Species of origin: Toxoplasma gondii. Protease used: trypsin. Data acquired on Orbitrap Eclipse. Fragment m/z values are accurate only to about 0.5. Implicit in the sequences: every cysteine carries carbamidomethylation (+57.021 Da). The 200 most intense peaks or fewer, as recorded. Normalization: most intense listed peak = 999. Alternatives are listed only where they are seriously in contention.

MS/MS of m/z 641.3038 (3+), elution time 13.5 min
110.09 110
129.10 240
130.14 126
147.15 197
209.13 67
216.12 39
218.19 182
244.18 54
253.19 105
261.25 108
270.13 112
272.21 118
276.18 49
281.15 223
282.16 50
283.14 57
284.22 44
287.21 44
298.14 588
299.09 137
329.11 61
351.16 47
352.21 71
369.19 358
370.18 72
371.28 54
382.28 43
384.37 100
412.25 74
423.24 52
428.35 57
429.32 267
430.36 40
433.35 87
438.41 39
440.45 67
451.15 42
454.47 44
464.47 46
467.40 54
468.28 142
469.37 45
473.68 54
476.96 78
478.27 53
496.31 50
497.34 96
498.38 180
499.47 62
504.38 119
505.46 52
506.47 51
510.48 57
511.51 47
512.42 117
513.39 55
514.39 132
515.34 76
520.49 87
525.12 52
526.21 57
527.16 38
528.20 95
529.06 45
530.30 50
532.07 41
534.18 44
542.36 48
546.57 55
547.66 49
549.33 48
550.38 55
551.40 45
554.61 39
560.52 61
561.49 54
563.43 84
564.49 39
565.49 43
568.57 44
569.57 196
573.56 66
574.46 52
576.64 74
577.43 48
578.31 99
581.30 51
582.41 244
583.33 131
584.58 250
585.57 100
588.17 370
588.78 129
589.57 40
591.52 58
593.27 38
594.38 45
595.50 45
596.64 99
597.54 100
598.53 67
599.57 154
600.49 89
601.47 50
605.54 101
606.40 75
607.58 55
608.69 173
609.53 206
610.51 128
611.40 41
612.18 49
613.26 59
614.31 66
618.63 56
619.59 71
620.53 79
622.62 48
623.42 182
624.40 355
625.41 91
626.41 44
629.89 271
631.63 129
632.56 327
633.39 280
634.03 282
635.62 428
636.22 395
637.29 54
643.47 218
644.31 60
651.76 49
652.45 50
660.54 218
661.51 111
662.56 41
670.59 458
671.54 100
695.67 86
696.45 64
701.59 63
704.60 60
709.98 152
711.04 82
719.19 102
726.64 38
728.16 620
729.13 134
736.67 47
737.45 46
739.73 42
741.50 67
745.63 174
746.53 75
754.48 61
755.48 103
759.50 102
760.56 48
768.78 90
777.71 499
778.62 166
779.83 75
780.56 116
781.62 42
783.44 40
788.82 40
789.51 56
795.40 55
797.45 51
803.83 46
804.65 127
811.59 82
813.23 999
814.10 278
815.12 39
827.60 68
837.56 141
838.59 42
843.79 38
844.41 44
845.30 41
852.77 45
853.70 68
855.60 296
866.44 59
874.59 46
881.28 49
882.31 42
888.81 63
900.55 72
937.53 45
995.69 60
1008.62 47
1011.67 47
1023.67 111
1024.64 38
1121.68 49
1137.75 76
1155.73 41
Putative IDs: {"CHAVN[+0.9840]GDRHDVGVASQAK": "secure, 99%"}
Mods: deamidation on N5
Molecular formula: C77H124N28O28S
Precursor mass error: +1.8 ppm
Protein match: MerC mercury resistance protein (TGME49_263240, A0A125YWL3)
Protein's organism: Toxoplasma gondii
Observed mass: 1920.890 Da
Identified fragments: y16 2+ at 813.23 | y14 2+ at 728.16 | b2 at 298.14 | y15 2+ at 777.71 | y13 2+ at 670.59 | parent-H2O 3+ at 635.62 | y17 3+ at 588.17 | b3 at 369.19 | y11 2+ at 584.58 | b10 2+ at 582.41 | y1-H2O at 129.10 | y7 or b12 2+ at 660.54 | y1 at 147.15 | y2 at 218.19 | b14 2+ at 745.63 | b13 2+ at 709.98 | b4 at 468.28 | y5 at 504.38 | a2 at 270.13 | imm. H at 110.09 | b7 at 755.48 | y8 at 759.50 | y4 at 433.35 | b3 isotope at 370.18 | y5 isotope at 505.46 | y8 isotope at 760.56 | y9 at 874.59 | b4 isotope at 469.37